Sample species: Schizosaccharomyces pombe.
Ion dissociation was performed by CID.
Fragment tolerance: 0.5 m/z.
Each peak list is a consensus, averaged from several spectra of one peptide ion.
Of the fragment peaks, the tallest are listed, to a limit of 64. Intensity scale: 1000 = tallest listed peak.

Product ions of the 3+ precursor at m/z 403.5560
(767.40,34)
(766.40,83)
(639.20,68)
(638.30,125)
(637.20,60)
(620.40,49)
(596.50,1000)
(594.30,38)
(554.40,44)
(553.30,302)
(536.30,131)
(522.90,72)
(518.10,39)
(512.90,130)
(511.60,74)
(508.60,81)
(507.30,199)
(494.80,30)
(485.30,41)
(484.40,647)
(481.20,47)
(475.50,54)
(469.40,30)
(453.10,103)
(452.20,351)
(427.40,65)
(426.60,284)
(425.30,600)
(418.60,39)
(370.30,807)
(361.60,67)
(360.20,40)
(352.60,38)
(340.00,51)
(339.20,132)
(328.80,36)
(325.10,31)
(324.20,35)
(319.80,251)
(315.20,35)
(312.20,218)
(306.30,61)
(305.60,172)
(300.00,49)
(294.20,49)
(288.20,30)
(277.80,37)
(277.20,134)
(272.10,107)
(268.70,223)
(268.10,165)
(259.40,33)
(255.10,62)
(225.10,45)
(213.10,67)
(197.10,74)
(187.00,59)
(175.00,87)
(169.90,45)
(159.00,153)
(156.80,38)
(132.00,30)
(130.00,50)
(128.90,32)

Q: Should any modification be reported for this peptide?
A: No, there is none to report.

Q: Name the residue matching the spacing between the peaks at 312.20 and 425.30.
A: It works out to 113.10, which fits leucine or isoleucine (L/I) (residue mass 113.08).

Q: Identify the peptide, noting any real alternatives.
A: QIDLWQLHR
Probability correct: 99%

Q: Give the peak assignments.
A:
| m/z | ion |
|---|---|
| 370.30 | y5(2+) |
| 484.40 | y7(2+) |
| 425.30 | y3 |
| 553.30 | y4 |
| 426.60 | y6(2+) |
| 319.80 | b5-H2O(2+) |
| 312.20 | y2 |
| 159.00 | imm(W) |
| 277.20 | y4(2+) |
| 339.20 | b3-H2O |
| 536.30 | y4-NH3 |
| 638.30 | b5-H2O |
| 175.00 | y1 |
| 766.40 | b6-H2O |
| 639.20 | b5-H2O+i |
| 554.40 | y4+i |

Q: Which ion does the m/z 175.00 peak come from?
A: At m/z 175.00: y1, corresponding to the last residue (R), charge 1+.

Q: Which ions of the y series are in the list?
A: y1, y2, y3, y4, y5, y6 and y7.

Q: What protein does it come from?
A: Uncharacterized oxidoreductase C215.11c (SPBC215.11c, O94315), residues 130 to 138.